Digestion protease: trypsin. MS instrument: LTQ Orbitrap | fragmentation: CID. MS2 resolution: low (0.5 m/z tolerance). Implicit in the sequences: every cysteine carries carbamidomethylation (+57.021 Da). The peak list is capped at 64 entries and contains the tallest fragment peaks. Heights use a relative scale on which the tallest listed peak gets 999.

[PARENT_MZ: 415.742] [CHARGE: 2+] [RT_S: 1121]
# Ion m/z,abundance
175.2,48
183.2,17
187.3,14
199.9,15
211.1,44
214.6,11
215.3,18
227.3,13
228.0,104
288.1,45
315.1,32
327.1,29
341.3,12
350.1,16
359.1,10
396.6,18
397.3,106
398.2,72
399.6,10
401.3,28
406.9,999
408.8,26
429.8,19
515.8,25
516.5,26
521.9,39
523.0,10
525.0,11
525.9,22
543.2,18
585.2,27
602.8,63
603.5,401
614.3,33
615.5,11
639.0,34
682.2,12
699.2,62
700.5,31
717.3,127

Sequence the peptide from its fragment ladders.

The precursor ion (m/z 415.742, charge 2+) has a neutral mass of 829.469 Da.

In the y series, reading runs from the C-terminus and begins at water plus a proton (19.018):
y1 175.2: +156.2 = R
y2 288.1: +112.9 = L/I
y3 401.3: +113.2 = L/I
y5 603.5: +202.2 = possibly A + M, or D + S, or T + T
y6 717.3: +113.8 = N
Spacing between the final y ion and MH+: 113.2 = L/I

Take a proton (1.007) as the start and read the b series from the N-terminus:
b2 228.0: +227.0 = possibly A + R, or K/Q + V, or L/I + N
b3 315.1: +87.1 = S

b 315.1 plus y 401.3 differs from the neutral mass plus two protons by 115.1 = D

The spectrum matches INSDIIR, whose calculated mass is 829.466 Da. The steps do not tell L from I, so the letters chosen there are not shown by the ladders.

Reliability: 0.99
Peak labels: 175.2 = y1, 211.1 = b2-NH3, 228.0 = b2, 288.1 = y2, 315.1 = b3, 401.3 = y3, 406.9 = p-H2O^2+, 585.2 = y5-H2O, 603.5 = y5, 699.2 = y6-H2O, 717.3 = y6